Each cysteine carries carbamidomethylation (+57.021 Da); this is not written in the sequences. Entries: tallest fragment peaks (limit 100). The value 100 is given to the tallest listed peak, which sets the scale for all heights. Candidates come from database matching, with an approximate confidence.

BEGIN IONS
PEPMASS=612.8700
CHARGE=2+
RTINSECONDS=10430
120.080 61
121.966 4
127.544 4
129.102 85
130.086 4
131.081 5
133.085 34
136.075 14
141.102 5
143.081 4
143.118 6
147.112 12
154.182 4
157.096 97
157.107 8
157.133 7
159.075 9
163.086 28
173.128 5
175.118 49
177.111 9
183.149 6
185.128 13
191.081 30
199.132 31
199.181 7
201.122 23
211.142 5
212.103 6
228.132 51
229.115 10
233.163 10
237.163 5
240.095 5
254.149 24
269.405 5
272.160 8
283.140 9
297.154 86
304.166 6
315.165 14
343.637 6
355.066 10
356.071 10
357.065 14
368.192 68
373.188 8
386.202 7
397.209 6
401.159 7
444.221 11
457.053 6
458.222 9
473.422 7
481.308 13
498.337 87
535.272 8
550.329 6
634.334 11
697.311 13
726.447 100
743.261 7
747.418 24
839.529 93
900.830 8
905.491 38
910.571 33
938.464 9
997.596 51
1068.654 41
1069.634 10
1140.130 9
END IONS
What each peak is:
129.102 a1
131.081 AS-CO internal
157.096 b1
157.107 y1-H2O
157.133 AL-CO internal
159.075 AS internal
175.118 y1
183.149 LP-CO internal
185.128 AL internal
201.122 LD-CO internal
211.142 LP internal
228.132 b2
229.115 LD internal
254.149 SAL-H2O internal
272.160 SAL internal
297.154 b3-H2O
315.165 b3
368.192 b4-H2O
386.202 b4
481.308 y4-NH3
498.337 y4
726.447 y6
839.529 y7
910.571 y8
997.596 y9
Sequence: [+43.0058]-LASALDLPLLR
P(correct): 0.90
Mods: carbamylation on the N-terminus
Precursor error: +1.4 ppm
Share of listed intensity explained: 62%
Backbone bonds with an ion: 7 of 10
Protein: WASH complex subunit 5 (WASHC5, Q12768)
Protein positions: 589-599
Residues the ladder does not order: D6-L7, P8-L10

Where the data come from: Sample source (organism): Homo sapiens. Sample conditions: run type: fraction series; strain: HEK293; material: cells; dose: 1 mg peptide; fraction: 01. enzyme=trypsin. For these spectra the fragmentation method was HCD.